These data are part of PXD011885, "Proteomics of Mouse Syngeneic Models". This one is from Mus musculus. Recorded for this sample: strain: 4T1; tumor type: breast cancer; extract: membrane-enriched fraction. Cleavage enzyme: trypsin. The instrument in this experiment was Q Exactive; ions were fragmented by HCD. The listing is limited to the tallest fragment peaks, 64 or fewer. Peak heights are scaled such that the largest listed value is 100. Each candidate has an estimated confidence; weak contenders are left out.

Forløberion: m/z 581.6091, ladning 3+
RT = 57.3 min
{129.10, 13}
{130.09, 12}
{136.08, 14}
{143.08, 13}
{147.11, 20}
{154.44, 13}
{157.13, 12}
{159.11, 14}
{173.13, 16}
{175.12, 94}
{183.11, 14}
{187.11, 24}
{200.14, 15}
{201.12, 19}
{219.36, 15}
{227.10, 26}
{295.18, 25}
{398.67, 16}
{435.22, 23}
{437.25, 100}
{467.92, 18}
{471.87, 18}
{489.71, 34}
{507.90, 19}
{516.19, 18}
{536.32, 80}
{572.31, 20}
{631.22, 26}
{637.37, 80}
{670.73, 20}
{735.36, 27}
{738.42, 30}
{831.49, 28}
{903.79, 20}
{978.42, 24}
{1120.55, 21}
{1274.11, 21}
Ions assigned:
y1 175.12
y3 437.25
y4 536.32
y5 637.37
y6 738.42
b2 187.11
a2 159.11
internal TV-CO 173.13
internal TV-H2O 183.11
internal TV 201.12
internal PE 227.10
internal PESSD 516.19
internal PESSDD 631.22
imm(Y) 136.08
Assignment: VSPESSDDTSTTVVYR
Estimated confidence: 90%
PTMs: none
Formula: C72H115N19O31
Calculated mass: 1741.8006 Da
Share of listed intensity explained: 55%
Backbone bonds with an ion: 6 of 15
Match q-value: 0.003
Protein: Isoform 2 of Glutaminase kidney isoform, mitochondrial (Gls, D3Z7P3-2)
Protein's organism: Mus musculus
Neutral mass: 1741.805 Da
Residues whose order the peaks leave open: V1-S2, P3-S10, V14-Y15